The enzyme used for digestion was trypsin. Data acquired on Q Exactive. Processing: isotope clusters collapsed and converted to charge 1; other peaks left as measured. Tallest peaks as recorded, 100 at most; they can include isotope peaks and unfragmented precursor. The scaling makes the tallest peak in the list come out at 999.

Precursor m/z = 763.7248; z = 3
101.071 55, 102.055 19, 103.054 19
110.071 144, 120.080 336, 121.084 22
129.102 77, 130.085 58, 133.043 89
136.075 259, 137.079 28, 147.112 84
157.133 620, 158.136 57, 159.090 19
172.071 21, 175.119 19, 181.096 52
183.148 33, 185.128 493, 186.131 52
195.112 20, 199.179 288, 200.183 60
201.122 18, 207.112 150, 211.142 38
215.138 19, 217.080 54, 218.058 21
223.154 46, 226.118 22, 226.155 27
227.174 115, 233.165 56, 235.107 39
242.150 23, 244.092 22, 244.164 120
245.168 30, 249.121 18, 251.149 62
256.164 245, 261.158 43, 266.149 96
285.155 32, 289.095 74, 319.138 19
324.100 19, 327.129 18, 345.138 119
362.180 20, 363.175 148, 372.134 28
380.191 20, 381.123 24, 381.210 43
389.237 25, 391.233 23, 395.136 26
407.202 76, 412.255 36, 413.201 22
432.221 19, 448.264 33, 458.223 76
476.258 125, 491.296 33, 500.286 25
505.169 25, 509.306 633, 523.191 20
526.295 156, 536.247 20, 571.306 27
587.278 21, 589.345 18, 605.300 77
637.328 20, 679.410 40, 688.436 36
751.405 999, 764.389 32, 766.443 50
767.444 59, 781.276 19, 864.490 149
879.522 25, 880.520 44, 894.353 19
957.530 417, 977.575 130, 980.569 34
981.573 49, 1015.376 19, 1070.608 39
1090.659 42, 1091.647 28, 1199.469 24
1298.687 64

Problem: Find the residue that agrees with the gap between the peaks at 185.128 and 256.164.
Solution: The residue mass of alanine (A) is 71.037, which matches the gap of 71.036.

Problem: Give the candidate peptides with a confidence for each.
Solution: AIAYC[Carbamidomethyl]GATDEFILIPQHIEK
Assignment confidence: high, 99%

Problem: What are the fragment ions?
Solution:
147.112: y1
389.237: y3
526.295: y4
751.405: y6
864.490: y7
977.575: y8
1090.659: y9
185.128: b2
256.164: b3
129.102: y1-H2O
130.085: y1-NH3
637.328: y5-NH3
157.133: a2
183.148: IP-CO internal
199.179: IL-CO internal
207.112: AY-CO internal
211.142: IP internal
217.080: TD internal
218.058: C[Carbamidomethyl]G internal
223.154: HI-CO internal
226.118: PQ internal
227.174: IL internal
233.165: FI-CO internal
235.107: AY internal
251.149: HI internal
261.158: FI internal
289.095: C[Carbamidomethyl]GA internal
324.100: YC[Carbamidomethyl] internal
345.138: GATD internal
362.180: HIE-H2O internal
363.175: PQH internal
380.191: HIE internal
381.123: YC[Carbamidomethyl]G internal
395.136: AYC[Carbamidomethyl] internal
476.258: IPQH internal
605.300: PQHIE internal
101.071: Imm-Q
102.055: Imm-E
110.071: Imm-H
120.080: Imm-F
133.043: Imm-C(cam)
136.075: Imm-Y
121.084: Imm-F M+1
137.079: Imm-Y M+1
158.136: a2 M+1
186.131: b2 M+1
200.183: IL-CO internal M+1